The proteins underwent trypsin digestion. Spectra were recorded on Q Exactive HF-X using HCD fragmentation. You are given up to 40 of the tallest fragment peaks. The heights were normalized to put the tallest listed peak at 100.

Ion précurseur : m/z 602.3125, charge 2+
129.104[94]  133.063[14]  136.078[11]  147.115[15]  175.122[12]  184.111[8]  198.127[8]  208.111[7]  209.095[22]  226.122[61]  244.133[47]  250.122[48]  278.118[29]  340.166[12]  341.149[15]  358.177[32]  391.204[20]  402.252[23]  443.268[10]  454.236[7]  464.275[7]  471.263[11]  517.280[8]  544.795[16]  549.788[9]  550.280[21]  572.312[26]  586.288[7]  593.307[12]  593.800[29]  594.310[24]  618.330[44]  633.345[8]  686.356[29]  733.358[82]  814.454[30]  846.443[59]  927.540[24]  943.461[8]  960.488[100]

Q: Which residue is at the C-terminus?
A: It is arginine (R).

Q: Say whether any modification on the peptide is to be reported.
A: The answer is no.

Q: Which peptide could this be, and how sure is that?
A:
- DKNIDTDNLR | 0.99

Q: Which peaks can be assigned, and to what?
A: 960.49 is y8, 733.36 is y6, 226.12 is b2-H2O, 846.44 is y7, 244.13 is b2, 618.33 is y5, 358.18 is b3, 593.80 is parent-NH3 2+, 402.25 is y3, 544.80 is y9 2+, 341.15 is b3-NH3, 175.12 is y1, 593.31 is parent-H2O 2+, 340.17 is b3-H2O, 471.26 is b4, 443.27 is a4, 943.46 is y8-NH3, 517.28 is y4, 454.24 is b4-NH3, 586.29 is b5

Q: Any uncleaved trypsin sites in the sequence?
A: The peptide has 1, after K2.